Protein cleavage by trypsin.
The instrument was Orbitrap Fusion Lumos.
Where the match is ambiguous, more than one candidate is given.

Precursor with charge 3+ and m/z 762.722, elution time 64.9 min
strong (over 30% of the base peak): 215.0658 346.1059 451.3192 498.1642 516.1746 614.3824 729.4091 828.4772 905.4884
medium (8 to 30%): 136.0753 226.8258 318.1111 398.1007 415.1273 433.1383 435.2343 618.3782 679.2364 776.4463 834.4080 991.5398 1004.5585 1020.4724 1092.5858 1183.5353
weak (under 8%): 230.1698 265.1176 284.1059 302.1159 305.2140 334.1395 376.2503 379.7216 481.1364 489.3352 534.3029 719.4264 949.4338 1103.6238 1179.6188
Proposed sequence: [TMTpro]-AIETGEVVYADGNEVPYR [0.99]
PTMs: a TMTpro tag on the N-terminus
Molecular formula: C95[13C]7H157N23[15N]2O34
Calculated mass: 2285.1500 Da
Bonds covered: 13 of 17
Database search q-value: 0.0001
Peak identities:
435.2343  y3 +PYR
534.3029  y4 +V
834.4080  y7 +GNE
949.4338  y8 +D
1020.4724  y9 +A
1183.5353  y10 +Y
376.2503  b1 +[TMTpro]-A
489.3352  b2 +I
618.3782  b3 +E
719.4264  b4 +T
776.4463  b5 +G
905.4884  b6 +E
1004.5585  b7 +V
1103.6238  b8 +V
136.0753  imm Y
305.2140  cleaved tag